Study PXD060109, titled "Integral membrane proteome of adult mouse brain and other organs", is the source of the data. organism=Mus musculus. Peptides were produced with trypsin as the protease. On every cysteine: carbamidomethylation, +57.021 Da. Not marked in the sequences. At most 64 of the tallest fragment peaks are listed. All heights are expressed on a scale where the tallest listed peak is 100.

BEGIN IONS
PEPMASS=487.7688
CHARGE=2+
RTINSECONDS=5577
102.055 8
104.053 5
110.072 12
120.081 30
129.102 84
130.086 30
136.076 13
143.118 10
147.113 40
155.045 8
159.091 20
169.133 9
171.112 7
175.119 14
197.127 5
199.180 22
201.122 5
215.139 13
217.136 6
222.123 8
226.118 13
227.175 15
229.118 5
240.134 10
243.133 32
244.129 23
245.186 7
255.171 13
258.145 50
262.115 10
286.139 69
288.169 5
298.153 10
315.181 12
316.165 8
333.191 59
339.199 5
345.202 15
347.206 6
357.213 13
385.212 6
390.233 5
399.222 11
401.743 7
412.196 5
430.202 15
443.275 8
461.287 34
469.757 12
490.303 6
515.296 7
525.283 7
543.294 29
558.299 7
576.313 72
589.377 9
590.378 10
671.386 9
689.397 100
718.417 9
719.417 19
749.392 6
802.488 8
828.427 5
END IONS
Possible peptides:
  (fo)-SGLLDKWK	strong
Modified residues: formylation on the N-terminus | Theoretical neutral mass: 973.5233 Da | Precursor mass error: -0.2 ppm | Intensity explained: 69% | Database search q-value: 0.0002 | Protein: Signal peptidase complex subunit 2 (Spcs2, Q9CYN2) | Residues: 33-40 | Protein's organism: Mus musculus | Neutral mass: 973.523 Da | Residues whose order the peaks leave open: S1-G2
Marked peaks:
m/z 129.102: y1-H2O+
m/z 130.086: y1-NH3+
m/z 143.118: GL-CO internal
m/z 147.113: y1+
m/z 155.045: b2-H2O+
m/z 159.091: imm W
m/z 171.112: GL internal
m/z 199.180: LL-CO internal
m/z 201.122: LD-CO internal
m/z 227.175: LL internal
m/z 229.118: LD internal
m/z 244.129: DK internal
m/z 258.145: a3+
m/z 286.139: b3+
m/z 315.181: y2-H2O+
m/z 316.165: y2-NH3+
m/z 333.191: y2+
m/z 345.202: y5++
m/z 357.213: LDK internal
m/z 399.222: b4+
m/z 401.743: y6++
m/z 443.275: y3-H2O+
m/z 461.287: y3+
m/z 543.294: LDKW internal
m/z 558.299: y4-H2O+
m/z 576.313: y4+
m/z 671.386: y5-H2O+
m/z 689.397: y5+
m/z 802.488: y6+
m/z 828.427: b7+